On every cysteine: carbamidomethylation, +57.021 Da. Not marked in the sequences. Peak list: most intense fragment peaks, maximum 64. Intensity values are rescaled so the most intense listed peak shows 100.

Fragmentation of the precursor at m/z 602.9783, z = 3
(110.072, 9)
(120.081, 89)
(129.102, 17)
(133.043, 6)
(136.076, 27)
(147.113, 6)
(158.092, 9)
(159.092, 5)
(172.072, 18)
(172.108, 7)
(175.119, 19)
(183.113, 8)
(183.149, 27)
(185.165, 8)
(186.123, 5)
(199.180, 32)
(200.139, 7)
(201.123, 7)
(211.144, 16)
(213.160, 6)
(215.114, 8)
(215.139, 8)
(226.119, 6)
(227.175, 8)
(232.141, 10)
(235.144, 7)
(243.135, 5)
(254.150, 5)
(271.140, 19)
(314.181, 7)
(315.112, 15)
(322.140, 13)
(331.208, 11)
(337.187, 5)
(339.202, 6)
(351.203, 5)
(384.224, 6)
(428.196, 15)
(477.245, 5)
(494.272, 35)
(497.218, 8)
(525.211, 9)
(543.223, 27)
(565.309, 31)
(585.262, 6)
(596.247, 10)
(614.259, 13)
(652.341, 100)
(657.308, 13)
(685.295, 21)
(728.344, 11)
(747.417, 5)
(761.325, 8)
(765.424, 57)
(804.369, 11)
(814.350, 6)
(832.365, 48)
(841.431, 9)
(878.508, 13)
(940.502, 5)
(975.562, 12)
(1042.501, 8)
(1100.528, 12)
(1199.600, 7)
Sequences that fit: {"APGCLDAFPLLSAYVGR": "99%"}
Elemental formula: C82H127N21O23S; Theoretical neutral mass: 1805.9134 Da; Precursor mass error: -0.2 ppm; Intensity explained: 75%; Protein match: Glutathione S-transferase P (GSTP1, P09211); Residues: 167-183; Taxon: Homo sapiens
Peak labels: {"imm(F)": 120.081, "imm(C(cam))": 133.043, "imm(Y)": 136.076, "y1-NH3": 158.092, "y1": 175.119, "internal-LS-H2O": 183.113, "internal-PL-CO": 183.149, "internal-LL-CO": 199.180, "internal-LS": 201.123, "internal-PL": 211.144, "y2-NH3": 215.114, "b3": 226.119, "internal-LL": 227.175, "y2": 232.141, "y3-NH3": 314.181, "internal-PGC": 315.112, "internal-SAY": 322.140, "y3": 331.208, "internal-PGCL": 428.196, "y4-NH3": 477.245, "y4": 494.272, "internal-PGCLD": 543.223, "y5": 565.309, "b6-H2O": 596.247, "b6": 614.259, "y6": 652.341, "b7": 685.295, "y7-H2O": 747.417, "y7": 765.424, "a8": 804.369, "b8-H2O": 814.350, "b8": 832.365, "y8": 878.508, "y9": 975.562, "b10": 1042.501}

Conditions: The sample material stems from Homo sapiens. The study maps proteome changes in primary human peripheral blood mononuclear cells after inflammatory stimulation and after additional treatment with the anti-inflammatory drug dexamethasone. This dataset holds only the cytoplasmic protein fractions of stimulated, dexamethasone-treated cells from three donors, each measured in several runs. The sample: material: peripheral blood mononuclear cells; treatment: inflammatory stimulation plus dexamethasone; extract: cytoplasmic proteins. Fragmentation was done with HCD.